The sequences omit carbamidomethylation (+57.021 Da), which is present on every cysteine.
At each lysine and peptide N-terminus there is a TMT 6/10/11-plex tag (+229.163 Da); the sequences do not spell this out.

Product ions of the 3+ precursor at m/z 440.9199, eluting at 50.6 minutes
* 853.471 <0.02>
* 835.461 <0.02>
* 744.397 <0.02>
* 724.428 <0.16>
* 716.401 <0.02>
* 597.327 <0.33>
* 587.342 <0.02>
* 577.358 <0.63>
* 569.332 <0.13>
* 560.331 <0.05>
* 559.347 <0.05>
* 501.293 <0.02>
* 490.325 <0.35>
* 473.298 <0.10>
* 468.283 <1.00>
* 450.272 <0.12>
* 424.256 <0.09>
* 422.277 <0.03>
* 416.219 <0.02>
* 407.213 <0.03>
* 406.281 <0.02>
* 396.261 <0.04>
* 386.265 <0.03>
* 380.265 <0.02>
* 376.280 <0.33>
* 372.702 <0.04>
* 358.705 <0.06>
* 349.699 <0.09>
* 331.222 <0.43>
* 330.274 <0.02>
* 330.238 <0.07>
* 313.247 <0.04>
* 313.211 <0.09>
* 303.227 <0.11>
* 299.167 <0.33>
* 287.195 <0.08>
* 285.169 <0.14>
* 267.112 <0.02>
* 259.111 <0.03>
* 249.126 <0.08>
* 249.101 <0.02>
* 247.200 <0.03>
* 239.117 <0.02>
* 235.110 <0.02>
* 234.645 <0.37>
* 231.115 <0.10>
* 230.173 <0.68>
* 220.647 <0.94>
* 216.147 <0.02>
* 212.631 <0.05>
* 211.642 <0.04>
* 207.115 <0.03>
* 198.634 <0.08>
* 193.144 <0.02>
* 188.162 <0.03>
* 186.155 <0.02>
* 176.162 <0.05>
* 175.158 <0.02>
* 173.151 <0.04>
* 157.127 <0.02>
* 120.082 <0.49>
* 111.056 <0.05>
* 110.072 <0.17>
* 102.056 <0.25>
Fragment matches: 376.28 (y1+ +K), 490.33 (y2+ +N), 577.36 (y3+ +S), 724.43 (y4+ +F), 853.47 (y5+ +E), 331.22 (b1+ +T), 468.28 (b2+ +H), 234.65 (b2++), 597.33 (b3+ +E), 299.17 (b3++), 744.40 (b4+ +F), 372.70 (b4++), 416.22 (b5++ +S), 473.30 (y2-NH3+), 559.35 (y3-H2O+), 560.33 (y3-NH3+), 835.46 (y5-H2O+), 450.27 (b2-H2O+), 407.21 (b5-H2O++), 303.23 (a1+), 569.33 (a3+), 716.40 (a4+), 207.12 (FS-CO internal), 235.11 (FS internal), 239.12 (HE-CO internal), 249.10 (HE-H2O internal), 267.11 (HE internal), 102.06 (immonium E), 110.07 (immonium H), 120.08 (immonium F), 230.17 (intact tag)
Assignment: THEFSNK 99%
Mass error: +10.5 ppm
Matched intensity: 72%
Bonds covered: 6 of 6
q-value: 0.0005
Protein's organism: Desulfitobacterium hafniense
Observed mass: 1319.738 Da

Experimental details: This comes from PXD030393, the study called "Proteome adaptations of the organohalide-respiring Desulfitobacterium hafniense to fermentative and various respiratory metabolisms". The analysed material came from Desulfitobacterium hafniense DCB-2. Recorded for this sample: strain: DCB-2; material: cells; extract: OFF-Gel peptide fraction; fraction: 09. The digestion used trypsin. The mass spectrometer used was Orbitrap Fusion Lumos, with HCD as the fragmentation method.